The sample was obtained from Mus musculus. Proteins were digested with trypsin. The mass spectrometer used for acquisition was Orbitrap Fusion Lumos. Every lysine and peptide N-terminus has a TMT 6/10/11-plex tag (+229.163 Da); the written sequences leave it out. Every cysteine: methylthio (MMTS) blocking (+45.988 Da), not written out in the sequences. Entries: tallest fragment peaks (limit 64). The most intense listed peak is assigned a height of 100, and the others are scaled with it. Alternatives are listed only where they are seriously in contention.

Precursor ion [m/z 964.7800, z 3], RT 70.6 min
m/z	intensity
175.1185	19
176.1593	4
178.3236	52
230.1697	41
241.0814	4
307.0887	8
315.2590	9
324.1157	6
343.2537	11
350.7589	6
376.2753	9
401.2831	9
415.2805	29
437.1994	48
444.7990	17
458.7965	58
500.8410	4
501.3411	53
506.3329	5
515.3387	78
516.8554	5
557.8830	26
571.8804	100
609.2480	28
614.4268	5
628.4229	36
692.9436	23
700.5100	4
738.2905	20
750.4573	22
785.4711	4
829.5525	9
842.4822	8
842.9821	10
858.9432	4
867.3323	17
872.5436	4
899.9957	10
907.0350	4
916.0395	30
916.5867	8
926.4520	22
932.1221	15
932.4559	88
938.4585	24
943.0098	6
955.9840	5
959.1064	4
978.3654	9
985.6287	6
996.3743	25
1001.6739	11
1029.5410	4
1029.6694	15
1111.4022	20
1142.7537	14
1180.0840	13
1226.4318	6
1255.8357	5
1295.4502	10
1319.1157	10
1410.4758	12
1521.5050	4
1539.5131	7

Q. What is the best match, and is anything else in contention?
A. IKESLLLEDS[Phospho]DDEEEGDLCR - 0.99

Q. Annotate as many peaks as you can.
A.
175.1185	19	y1
176.1593	4	?
178.3236	52	?
230.1697	41	cleaved tag
241.0814	4	?
307.0887	8	y2-NH3
315.2590	9	a1
324.1157	6	y2
343.2537	11	b1
350.7589	6	b2++
376.2753	9	?
401.2831	9	?
415.2805	29	b3++
437.1994	48	y3
444.7990	17	?
458.7965	58	b4++
500.8410	4	?
501.3411	53	?
506.3329	5	b5-H2O++
515.3387	78	b5++
516.8554	5	?
557.8830	26	?
571.8804	100	b6++
609.2480	28	y5
614.4268	5	?
628.4229	36	b7++
692.9436	23	b8++
700.5100	4	b2
738.2905	20	y6
750.4573	22	b9++
785.4711	4	?
829.5525	9	b3
842.4822	8	b11-H3PO4++
842.9821	10	b11-H3PO4++ isotope
858.9432	4	?
867.3323	17	y7
872.5436	4	?
899.9957	10	b12-H3PO4++
907.0350	4	?
916.0395	30	?
916.5867	8	b4
926.4520	22	?
932.1221	15	p-H3PO4+++
932.4559	88	?
938.4585	24	?
943.0098	6	?
955.9840	5	?
959.1064	4	p-NH3+++
978.3654	9	y8-H2O
985.6287	6	?
996.3743	25	y8
1001.6739	11	a5
1029.5410	4	?
1029.6694	15	b5
1111.4022	20	y9
1142.7537	14	b6
1180.0840	13	?
1226.4318	6	y10
1255.8357	5	b7
1295.4502	10	y11-H3PO4
1319.1157	10	?
1410.4758	12	y12-H3PO4
1521.5050	4	?
1539.5131	7	y13-H3PO4

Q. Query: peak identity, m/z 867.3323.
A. m/z 867.3323 = y7; the last 7 residues (EEGDLCR), charge 1+.

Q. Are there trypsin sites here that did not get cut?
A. The enzyme failed to cut after K2, giving a count of 1.

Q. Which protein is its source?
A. E3 ubiquitin-protein ligase MARCHF7 (Marchf7, Q9WV66), residues 536 to 555.

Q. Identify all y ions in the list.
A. y1, y2, y3, y5, y6, y7, y8, y9 and y10.